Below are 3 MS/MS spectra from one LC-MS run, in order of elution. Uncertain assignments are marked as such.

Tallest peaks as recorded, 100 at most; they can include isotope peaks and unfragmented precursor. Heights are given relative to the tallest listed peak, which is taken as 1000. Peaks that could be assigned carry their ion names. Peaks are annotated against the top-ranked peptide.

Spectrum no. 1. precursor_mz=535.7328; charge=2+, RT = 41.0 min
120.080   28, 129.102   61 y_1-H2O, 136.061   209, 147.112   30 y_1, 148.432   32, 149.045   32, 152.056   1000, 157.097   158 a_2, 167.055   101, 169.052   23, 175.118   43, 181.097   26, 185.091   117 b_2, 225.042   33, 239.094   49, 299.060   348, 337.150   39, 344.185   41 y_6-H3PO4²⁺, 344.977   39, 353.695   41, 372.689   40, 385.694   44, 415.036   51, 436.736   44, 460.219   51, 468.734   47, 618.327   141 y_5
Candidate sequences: {"SPTS(+79.97)PLNM(+15.99)K": "75%", "SPT(+79.97)SPLNM(+15.99)K": "10%", "S(+79.97)PTSPLNM(+15.99)K": "10%"}
Same sequence; the site is what is uncertain.
Organism: Homo sapiens

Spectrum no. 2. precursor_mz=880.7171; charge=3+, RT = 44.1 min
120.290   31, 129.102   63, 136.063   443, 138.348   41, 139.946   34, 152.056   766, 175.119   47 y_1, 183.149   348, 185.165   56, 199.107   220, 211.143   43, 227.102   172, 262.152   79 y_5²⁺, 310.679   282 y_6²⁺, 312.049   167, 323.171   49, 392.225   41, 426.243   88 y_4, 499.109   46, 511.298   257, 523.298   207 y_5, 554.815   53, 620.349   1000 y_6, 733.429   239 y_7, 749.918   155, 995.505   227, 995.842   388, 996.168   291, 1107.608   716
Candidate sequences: {"HAASYSSDSENQGSYS(+79.97)GVIPPPPGR": "25%", "HAASYSSDSENQGSY(+79.97)SGVIPPPPGR": "15%", "HAASYSSDSENQGS(+79.97)YSGVIPPPPGR": "5%"}
Same sequence; the site is what is uncertain.

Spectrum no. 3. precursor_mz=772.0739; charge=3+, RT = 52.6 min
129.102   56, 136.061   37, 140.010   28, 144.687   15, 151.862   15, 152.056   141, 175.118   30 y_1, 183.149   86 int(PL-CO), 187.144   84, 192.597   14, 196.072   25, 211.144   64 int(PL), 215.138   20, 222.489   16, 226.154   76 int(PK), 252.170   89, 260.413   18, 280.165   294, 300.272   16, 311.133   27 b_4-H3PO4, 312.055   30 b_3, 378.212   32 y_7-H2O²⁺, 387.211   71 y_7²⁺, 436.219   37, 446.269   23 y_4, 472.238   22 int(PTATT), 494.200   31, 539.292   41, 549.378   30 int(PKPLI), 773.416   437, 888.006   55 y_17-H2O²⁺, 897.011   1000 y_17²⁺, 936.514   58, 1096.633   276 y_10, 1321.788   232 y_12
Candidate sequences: {"GSS(+79.97)PLPTATTPKPLIPTEASIR": "75%", "GS(+79.97)SPLPTATTPKPLIPTEASIR": "15%"}
Same sequence; the site is what is uncertain.
Organism: Homo sapiens

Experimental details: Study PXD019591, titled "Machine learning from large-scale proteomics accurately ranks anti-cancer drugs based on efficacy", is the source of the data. This sample is of Homo sapiens origin. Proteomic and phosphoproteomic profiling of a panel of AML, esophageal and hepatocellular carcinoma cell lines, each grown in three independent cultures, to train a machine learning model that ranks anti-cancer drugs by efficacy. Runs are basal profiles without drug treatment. Experimental condition: material: cancer cell line. Protein cleavage by trypsin. These spectra were measured on Q Exactive Plus.